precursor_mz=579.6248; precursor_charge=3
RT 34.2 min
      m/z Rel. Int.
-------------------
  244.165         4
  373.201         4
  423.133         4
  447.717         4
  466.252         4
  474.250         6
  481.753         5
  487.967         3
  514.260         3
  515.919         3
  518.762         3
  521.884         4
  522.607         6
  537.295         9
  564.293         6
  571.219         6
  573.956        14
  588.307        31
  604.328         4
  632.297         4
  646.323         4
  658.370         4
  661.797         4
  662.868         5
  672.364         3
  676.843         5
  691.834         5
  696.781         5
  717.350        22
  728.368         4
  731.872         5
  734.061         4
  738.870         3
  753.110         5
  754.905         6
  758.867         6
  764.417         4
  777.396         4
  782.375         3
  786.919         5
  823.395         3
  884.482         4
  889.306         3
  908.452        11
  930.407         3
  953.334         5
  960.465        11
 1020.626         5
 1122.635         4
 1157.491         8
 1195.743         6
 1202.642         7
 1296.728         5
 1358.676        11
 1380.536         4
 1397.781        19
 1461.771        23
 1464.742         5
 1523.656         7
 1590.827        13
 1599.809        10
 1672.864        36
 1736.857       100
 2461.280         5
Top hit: M[Oxidation]QM[Oxidation]LKLDKENAIDR (weak); alternatively M[Oxidation]QM[Oxidation]LKLDKENALDR (weak)
I/L variants: identical fragment masses.
Measured neutral mass: 1735.853 Da
Interpreted peaks (best match): [(423.133, "b3"), (573.956, "parent-17^3+"), (588.307, "y5"), (632.297, "b10^2+"), (717.350, "y6"), (777.396, "b6"), (786.919, "y13-17^2+"), (960.465, "y8"), (1296.728, "y11-18"), (1461.771, "y12"), (1736.857, "parent")]

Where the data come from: The sample material stems from Homo sapiens. The sample: material: esophageal biopsy. The protein sample was treated with trypsin for digestion. Measured on timsTOF Pro 2.